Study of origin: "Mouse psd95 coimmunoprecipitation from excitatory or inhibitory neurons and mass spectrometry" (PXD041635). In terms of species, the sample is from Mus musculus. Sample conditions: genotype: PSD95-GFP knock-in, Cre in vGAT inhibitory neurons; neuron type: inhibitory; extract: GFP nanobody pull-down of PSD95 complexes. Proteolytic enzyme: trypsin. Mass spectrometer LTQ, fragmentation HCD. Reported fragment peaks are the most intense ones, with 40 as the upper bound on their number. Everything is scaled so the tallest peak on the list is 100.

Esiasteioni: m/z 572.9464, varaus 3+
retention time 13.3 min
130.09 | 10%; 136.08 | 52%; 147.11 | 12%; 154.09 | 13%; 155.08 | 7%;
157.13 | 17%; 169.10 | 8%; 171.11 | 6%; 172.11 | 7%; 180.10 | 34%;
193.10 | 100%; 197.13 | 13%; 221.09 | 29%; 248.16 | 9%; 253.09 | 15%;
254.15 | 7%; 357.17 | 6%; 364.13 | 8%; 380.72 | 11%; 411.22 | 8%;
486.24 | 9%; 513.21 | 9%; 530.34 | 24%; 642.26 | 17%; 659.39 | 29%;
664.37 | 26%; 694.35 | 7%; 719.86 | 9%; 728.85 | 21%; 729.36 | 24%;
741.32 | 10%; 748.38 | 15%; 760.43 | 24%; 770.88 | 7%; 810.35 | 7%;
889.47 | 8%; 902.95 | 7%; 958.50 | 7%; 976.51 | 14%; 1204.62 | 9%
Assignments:
* 130.09 = y1-NH3
* 147.11 = y1
* 197.13 = b2-CH4SO
* 380.72 = y6^2
* 486.24 = y12^3
* 513.21 = b4
* 530.34 = y4
* 642.26 = b5
* 659.39 = y5
* 728.85 = y12^2
* 729.36 = y12^2 13C
* 741.32 = b6
* 760.43 = y6
* 810.35 = b7-H2O
* 889.47 = y7
* 958.50 = y8-H2O
* 976.51 = y8
* 1204.62 = y10
What it could be: {"IM[+15.9949]HDEVSETENIRK": "confident, 99%"}
Mods: oxidation on M2; Matched intensity: 40%; Bonds covered: 9 of 13; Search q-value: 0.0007; From protein: Ras-specific guanine nucleotide-releasing factor 1 (Rasgrf1, P27671); Residues: 426-439; Organism: Mus musculus; Measured neutral mass: 1715.817 Da; Stretches of unproven order: I1-M2, H3-D4, N11-R13